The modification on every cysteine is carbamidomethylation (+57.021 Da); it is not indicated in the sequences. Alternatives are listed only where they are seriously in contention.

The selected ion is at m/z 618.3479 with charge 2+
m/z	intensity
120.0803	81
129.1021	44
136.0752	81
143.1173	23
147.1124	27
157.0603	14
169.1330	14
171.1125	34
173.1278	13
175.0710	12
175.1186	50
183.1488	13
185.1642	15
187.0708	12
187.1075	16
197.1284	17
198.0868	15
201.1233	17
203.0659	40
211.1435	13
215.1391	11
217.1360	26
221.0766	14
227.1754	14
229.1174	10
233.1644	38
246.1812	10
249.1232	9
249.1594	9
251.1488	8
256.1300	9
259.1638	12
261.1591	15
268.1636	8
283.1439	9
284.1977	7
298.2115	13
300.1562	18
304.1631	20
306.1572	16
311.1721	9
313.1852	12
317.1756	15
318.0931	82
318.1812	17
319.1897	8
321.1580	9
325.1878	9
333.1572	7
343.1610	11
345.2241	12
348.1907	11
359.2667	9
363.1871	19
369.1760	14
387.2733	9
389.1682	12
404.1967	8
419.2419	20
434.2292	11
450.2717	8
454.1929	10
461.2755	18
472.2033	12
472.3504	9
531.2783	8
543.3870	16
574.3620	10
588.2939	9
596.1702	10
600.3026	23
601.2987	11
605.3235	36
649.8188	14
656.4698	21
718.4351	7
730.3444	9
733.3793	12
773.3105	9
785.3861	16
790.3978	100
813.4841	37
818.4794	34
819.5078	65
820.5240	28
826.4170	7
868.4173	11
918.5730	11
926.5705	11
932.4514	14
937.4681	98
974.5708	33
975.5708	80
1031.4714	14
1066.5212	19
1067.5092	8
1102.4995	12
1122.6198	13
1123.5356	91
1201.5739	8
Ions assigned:
129.1021	y1-H2O
136.0752	imm Y
147.1124	y1
175.0710	a2
203.0659	b2
246.1812	y2
318.0931	b3
359.2667	y3
472.3504	y4
543.3870	y5
656.4698	y6
Best match: SDDVYLALLVK
Posterior probability: 90%
Chemical formula: C57H94N12O18
Error: +0.3 ppm
Share of listed intensity explained: 17%
Bonds covered: 8 of 10
From protein: Large ribosomal subunit protein eL18 (g.10263, A0A1B6GQA0)
Protein positions: 20-30
Neutral mass: 1234.681 Da
Stretches of unproven order: S1-D2, V4-Y5

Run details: Sample conditions: organism: Cuerna striata; material: spermatostyles (pooled from several males); extract: SDS-PAGE gel slice, in-gel tryptic digest; fraction: gel slice 4. Digestion was done with trypsin. Which instrument? Orbitrap Fusion Lumos.